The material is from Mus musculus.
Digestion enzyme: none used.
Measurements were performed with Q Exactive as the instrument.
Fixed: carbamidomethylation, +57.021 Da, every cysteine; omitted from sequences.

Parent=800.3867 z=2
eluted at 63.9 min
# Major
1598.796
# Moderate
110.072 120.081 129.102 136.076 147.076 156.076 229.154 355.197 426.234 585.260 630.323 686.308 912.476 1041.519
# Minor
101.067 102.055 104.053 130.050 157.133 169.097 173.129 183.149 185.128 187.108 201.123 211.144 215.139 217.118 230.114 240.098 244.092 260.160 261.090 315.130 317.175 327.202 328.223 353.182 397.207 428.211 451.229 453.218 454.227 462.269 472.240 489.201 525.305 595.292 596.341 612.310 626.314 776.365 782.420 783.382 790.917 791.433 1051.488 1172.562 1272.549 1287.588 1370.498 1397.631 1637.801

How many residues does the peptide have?
A total of 15 residues.

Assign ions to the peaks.
y1 = 156.076, y6 = 585.260, y7 = 686.308, y9 = 912.476, y10 = 1041.519, y11 = 1172.562, y12 = 1287.588, b2 = 185.128, b4 = 428.211, y13-H2O = 1397.631, a2 = 157.133, int. AQD = 315.130, int. LLT = 328.223, int. DMEL = 489.201, immonium E = 102.055, immonium M = 104.053, immonium H = 110.072

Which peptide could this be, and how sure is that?
LAQDMELLTGTEAAH [high]

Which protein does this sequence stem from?
Microtubule-associated protein 4 (Map4, P27546), residues 297 to 311.

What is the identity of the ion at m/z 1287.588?
The ion y12 gives the peak at m/z 1287.588; it corresponds to the last 12 residues (DMELLTGTEAAH), charge 1+.